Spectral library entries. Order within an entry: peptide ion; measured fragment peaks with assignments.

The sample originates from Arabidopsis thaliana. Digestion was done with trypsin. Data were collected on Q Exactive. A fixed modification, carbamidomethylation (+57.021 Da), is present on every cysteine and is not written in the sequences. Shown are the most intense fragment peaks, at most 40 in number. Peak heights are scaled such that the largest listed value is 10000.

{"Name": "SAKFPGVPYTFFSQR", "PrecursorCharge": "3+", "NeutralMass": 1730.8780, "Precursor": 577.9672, "mzs": [785.391,684.345,233.128,687.382,948.452,537.277,120.081,1045.504,210.025,529.312,129.102,514.252,261.122,588.312,390.209,159.112,212.040,434.236,362.169,159.091,178.053,523.256,254.149,356.070,136.075,401.217,1027.495,669.368,659.386,628.339,930.445,221.127,130.065,175.118,332.134,484.284,355.069,392.719,344.158,373.223], "intensities": [10000,5576,5483,5405,5132,4460,3765,3452,2834,2668,2314,2296,2233,2153,1844,1727,1621,1526,1495,1348,1306,1272,1201,1171,1126,1110,1105,1089,1085,1071,1011,1003,983,909,858,793,790,485,457,448], "label": ["y6","y5","internal PY-CO","b7","y7","y4","imm(F)","y8","","","","y8-H2O^2","internal PY","b6","y3","","","b4","internal PYT","","","y8^2","internal PGV","","imm(Y)","internal FPGV","y8-H2O","b7-H2O","a7","","y7-H2O","","","y1","","","","b8^2","internal PYT-H2O","internal KFP"]}
Estimated probability: 99%

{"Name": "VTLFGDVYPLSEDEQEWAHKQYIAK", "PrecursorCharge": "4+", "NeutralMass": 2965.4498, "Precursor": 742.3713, "mzs": [1036.507,931.438,691.339,987.981,296.196,732.391,1118.038,895.454,633.322,320.123,823.397,714.380,615.312,887.510,1144.623,887.920,211.143,958.545,1027.503,750.453,272.123,218.149,233.164,391.197,877.446,433.207,927.937,928.422,622.355,542.245,516.244,494.298,765.888,1273.665,963.452,922.931,331.233,419.189,1253.601,704.397], "intensities": [10000,7783,2825,2595,2383,2163,2003,1951,1836,1747,1730,1729,1721,1638,1383,1359,1313,1293,1176,1172,1158,1150,1138,1047,1006,984,909,902,867,850,848,839,774,772,767,764,741,714,687,683], "label": ["y17^2","y15^2","y17^3","y16^2","b3-H2O","b7","y18^2","b8","b6","internal FGD","y13^2","b7-H2O","b6-H2O","y7","y9","y14^2","internal PL","y8","y17-H2O^2","y6","internal GDV","y2","","","b8-H2O","internal LFGD","","","y5","internal PLSED","","y4","y12^2","y10","","y15-NH3^2","y3","internal FGDV","y21^2","a7"]}
Estimated probability: 99%

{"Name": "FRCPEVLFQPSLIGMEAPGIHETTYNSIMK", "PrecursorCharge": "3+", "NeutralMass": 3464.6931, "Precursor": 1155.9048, "mzs": [1177.582,1490.732,745.871,1975.989,1976.968,1878.876,1049.531,1904.928,902.452,1223.573,1561.766,1587.854,781.389,1474.742,278.153,1150.576,1145.570,1691.798,789.371,957.469,612.290,1249.148,1086.518,1179.577,1991.945,298.177,1588.833,1393.687,1644.845,1690.808,728.881,589.297,1821.853,1149.579,1145.052,1948.989,1595.768,1446.743,857.423,737.878], "intensities": [10000,9319,6331,4195,3929,3635,3505,3080,2933,2889,2334,2187,2133,1906,1901,1844,1813,1712,1683,1529,1450,1422,1339,1338,1260,1245,1228,1214,1211,1206,1191,1165,1165,1131,934,747,699,640,638,636], "label": ["b9","y13","y13^2","b17","","y17","b8","b16","b7","y10","y14","b13","y14^2","b12","y2","","","y15 M+1","b6","y8","y10^2","","y9","","y18","internal PSL","","y12","b14","y15","b12-H2O^2","b9^2","y16","","y21^2","","","","","b12^2"]}
Estimated probability: 99%